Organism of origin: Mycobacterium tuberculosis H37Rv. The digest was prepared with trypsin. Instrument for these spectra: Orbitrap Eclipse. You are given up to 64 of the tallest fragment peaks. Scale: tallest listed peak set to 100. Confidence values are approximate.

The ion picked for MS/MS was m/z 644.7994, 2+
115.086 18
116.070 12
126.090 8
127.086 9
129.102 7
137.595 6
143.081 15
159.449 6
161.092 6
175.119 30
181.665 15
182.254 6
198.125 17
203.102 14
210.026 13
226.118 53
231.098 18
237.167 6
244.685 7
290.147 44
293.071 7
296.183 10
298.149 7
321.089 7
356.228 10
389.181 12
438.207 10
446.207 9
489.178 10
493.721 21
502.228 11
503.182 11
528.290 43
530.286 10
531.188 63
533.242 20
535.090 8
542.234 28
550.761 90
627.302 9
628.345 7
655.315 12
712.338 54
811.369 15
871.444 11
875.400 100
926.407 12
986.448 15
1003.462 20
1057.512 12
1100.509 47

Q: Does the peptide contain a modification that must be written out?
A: The answer is no.

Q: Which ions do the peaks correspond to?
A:
- y1 +R, 175.119
- y2 +D, 290.147
- y4 +HD, 542.234
- y5 +I, 655.315
- y6 +G, 712.338
- y7 +Y, 875.400
- y7++, 438.207
- y8 +Q, 1003.462
- y8++, 502.228
- y9 +P, 1100.509
- y9++, 550.761
- y8-NH3++, 493.721
- a2, 161.092
- int(PQ-CO), 198.125
- int(PQ), 226.118
- int(PQY), 389.181
- int(PQYG), 446.207

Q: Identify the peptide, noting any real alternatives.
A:
1. STPQYGIHDDR | 99%

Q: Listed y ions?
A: y1, y2, y4, y5, y6, y7, y8 and y9.